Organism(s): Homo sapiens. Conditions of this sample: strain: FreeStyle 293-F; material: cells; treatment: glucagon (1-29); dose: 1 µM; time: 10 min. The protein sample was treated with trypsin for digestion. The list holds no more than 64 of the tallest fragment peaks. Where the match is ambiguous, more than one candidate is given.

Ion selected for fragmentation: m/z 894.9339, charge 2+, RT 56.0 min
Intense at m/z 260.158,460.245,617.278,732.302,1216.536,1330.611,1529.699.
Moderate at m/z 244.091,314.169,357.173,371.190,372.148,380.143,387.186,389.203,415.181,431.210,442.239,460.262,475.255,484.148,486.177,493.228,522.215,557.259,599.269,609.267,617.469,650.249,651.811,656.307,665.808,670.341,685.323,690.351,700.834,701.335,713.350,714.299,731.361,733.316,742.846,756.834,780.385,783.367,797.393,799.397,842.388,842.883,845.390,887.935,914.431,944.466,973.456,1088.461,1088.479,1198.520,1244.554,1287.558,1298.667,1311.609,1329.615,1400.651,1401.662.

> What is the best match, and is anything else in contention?
LDGETTDLQDQIAELQ
Reliability: 99%

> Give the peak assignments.
| m/z | ion |
|---|---|
| 260.158 | y2 |
| 389.203 | y3 |
| 460.245 | y4 |
| 944.466 | y8 |
| 415.181 | b4 |
| 617.278 | b6 |
| 732.302 | b7 |
| 845.390 | b8 |
| 973.456 | b9 |
| 1088.479 | b10 |
| 1216.536 | b11 |
| 1329.615 | b12 |
| 1400.651 | b13 |
| 1529.699 | b14 |
| 371.190 | y3-H2O |
| 799.397 | y7-NH3 |
| 599.269 | b6-H2O |
| 714.299 | b7-H2O |
| 1198.520 | b11-H2O |
| 1311.609 | b12-H2O |
| 387.186 | a4 |
| 244.091 | internal QD |
| 314.169 | internal IAE |
| 372.148 | internal QDQ |
| 1401.662 | b13 M+1 |